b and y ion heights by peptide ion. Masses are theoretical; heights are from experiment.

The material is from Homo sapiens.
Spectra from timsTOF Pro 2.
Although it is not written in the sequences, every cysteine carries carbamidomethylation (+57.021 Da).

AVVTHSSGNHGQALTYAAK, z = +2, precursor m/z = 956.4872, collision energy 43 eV
508.288 : 100 <b5>
553.298 : 42 <y5>
595.320 : 39 <b6>
682.352 : 30 <b7>
922.499 : 15 <y9>

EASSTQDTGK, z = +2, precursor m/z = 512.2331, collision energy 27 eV
305.182 : 55 <y3>
420.209 : 50 <y4>
649.315 : 89 <y6>
736.347 : 100 <y7>
823.379 : 50 <y8>
894.416 : 57 <y9>

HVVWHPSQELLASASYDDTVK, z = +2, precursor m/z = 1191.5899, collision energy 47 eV
347.229 : 63 <y3>
522.282 : 73 <b4>
659.341 : 46 <b5>
843.426 : 100 <b7>
985.447 : 67 <y9>
1056.484 : 16 <y10>

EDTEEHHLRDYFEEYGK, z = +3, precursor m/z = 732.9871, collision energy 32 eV
346.124 : 70 <b3>
367.198 : 55 <y3>
475.167 : 39 <b4>
496.240 : 33 <y4>
603.775 : 67 <y9²⁺>
604.210 : 83 <b5>
625.283 : 15 <y5>
631.773 : 67 <b10²⁺>
660.317 : 65 <y10²⁺>
728.846 : 30 <y11²⁺>
741.269 : 15 <b6>
786.839 : 41 <b12²⁺>
797.376 : 42 <y12²⁺>
851.361 : 20 <b13²⁺>
861.897 : 17 <y13²⁺>
915.882 : 61 <b14²⁺>
926.418 : 35 <y14²⁺>
976.942 : 100 <y15²⁺>
991.412 : 91 <b8>
997.414 : 42 <b15²⁺>
1025.924 : 64 <b16²⁺>

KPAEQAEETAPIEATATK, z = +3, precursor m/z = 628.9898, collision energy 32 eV
248.160 : 11 <y2>
277.650 : 58 <b5²⁺>
319.198 : 33 <y3>
377.690 : 53 <b7²⁺>
415.735 : 89 <y8²⁺>
420.245 : 48 <y4>
426.235 : 32 <b4>
442.211 : 44 <b8²⁺>
451.253 : 75 <y9²⁺>
491.282 : 51 <y5>
492.735 : 68 <b9²⁺>
528.254 : 85 <b10²⁺>
554.293 : 61 <b5>
620.325 : 100 <y6>
625.330 : 72 <b6>
630.820 : 55 <y12²⁺>
633.322 : 46 <b12²⁺>
733.362 : 32 <b14²⁺>
733.409 : 35 <y7>
754.373 : 62 <b7>
783.886 : 11 <b15²⁺>
830.407 : 29 <y16²⁺>
830.462 : 73 <y8>
883.416 : 31 <b8>
901.499 : 51 <y9>
984.463 : 31 <b9>
1002.547 : 11 <y10>
1055.500 : 56 <b10>
1131.589 : 28 <y11>

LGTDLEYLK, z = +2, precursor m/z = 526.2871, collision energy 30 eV
260.197 : 91 <y2>
423.260 : 89 <y3>
552.303 : 27 <y4>
665.387 : 91 <y5>
780.414 : 61 <y6>
881.461 : 100 <y7>
938.483 : 93 <y8>

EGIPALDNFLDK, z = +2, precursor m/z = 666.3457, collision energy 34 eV
262.140 : 19 <y2>
300.155 : 19 <b3>
375.224 : 9 <y3>
397.208 : 25 <b4>
468.245 : 9 <b5>
522.292 : 14 <y4>
581.329 : 8 <b6>
636.335 : 28 <y5>
696.356 : 5 <b7>
751.362 : 47 <y6>
810.399 : 2 <b8>
864.446 : 55 <y7>
935.483 : 30 <y8>
957.468 : 4 <b9>
1032.536 : 100 <y9>
1145.620 : 2 <y10>
1202.642 : 2 <y11>

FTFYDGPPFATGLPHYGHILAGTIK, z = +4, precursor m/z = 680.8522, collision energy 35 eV
396.192 : 26 <b3>
418.266 : 100 <y4>
455.279 : 54 <y9²⁺>
489.303 : 49 <y5>
536.811 : 38 <y10²⁺>
602.387 : 60 <y6>
605.341 : 51 <y11²⁺>
653.867 : 54 <y12²⁺>
674.282 : 24 <b5>
710.409 : 47 <y13²⁺>
715.471 : 24 <y7>
731.304 : 36 <b6>
738.920 : 52 <y14²⁺>
789.444 : 49 <y15²⁺>
824.962 : 87 <y16²⁺>
828.356 : 12 <b7>
898.496 : 16 <y17²⁺>
909.552 : 13 <y9>
947.023 : 46 <y18²⁺>
1072.615 : 29 <y10>
1476.832 : 40 <y14>

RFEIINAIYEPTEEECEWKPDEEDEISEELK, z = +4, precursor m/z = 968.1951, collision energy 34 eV
330.197 : 21 <b5²⁺>
387.219 : 46 <b6²⁺>
422.737 : 100 <b7²⁺>
479.279 : 49 <b8²⁺>
546.303 : 21 <b4>
560.811 : 55 <b9²⁺>
605.314 : 3 <y5>
625.332 : 33 <b10²⁺>
659.388 : 13 <b5>
716.820 : 25 <y12²⁺>
718.398 : 7 <y6>
724.383 : 7 <b12²⁺>
773.430 : 25 <b6>
780.867 : 27 <y13²⁺>
844.468 : 35 <b7>
853.425 : 21 <b14²⁺>
873.907 : 8 <y14²⁺>
917.947 : 7 <b15²⁺>
957.552 : 25 <b8>
962.468 : 11 <y8>
997.962 : 13 <b16²⁺>
1018.444 : 19 <y16²⁺>
1082.965 : 9 <y17²⁺>
1120.615 : 3 <b9>
1147.486 : 15 <y18²⁺>
1212.008 : 13 <y19²⁺>
1219.570 : 13 <b19²⁺>
1220.553 : 10 <y10>
1249.658 : 16 <b10>
1262.531 : 13 <y20²⁺>
1311.058 : 6 <y21²⁺>
1375.579 : 17 <y22²⁺>
1457.111 : 6 <y23²⁺>

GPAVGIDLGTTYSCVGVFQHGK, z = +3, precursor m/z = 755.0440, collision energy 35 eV
226.119 : 21 <b3>
325.187 : 24 <b4>
341.193 : 33 <y3>
382.208 : 35 <b5>
386.709 : 41 <y7²⁺>
436.243 : 36 <y8²⁺>
469.252 : 9 <y4>
495.293 : 17 <b6>
516.258 : 17 <y9²⁺>
559.774 : 32 <y10²⁺>
610.320 : 39 <b7>
616.320 : 100 <y5>
641.306 : 39 <y11²⁺>
691.830 : 39 <y12²⁺>
715.389 : 41 <y6>
723.404 : 17 <b8>
770.864 : 30 <y14²⁺>
772.410 : 59 <y7>
827.406 : 29 <y15²⁺>
871.478 : 19 <y8>
881.473 : 19 <b10>
884.920 : 51 <y16²⁺>
941.462 : 35 <y17²⁺>
969.973 : 92 <y18²⁺>
1019.507 : 23 <y19²⁺>
1030.499 : 8 <b20²⁺>
1031.509 : 23 <y9>
1055.025 : 8 <y20²⁺>
1059.010 : 15 <b21²⁺>
1118.541 : 33 <y10>
1281.604 : 15 <y11>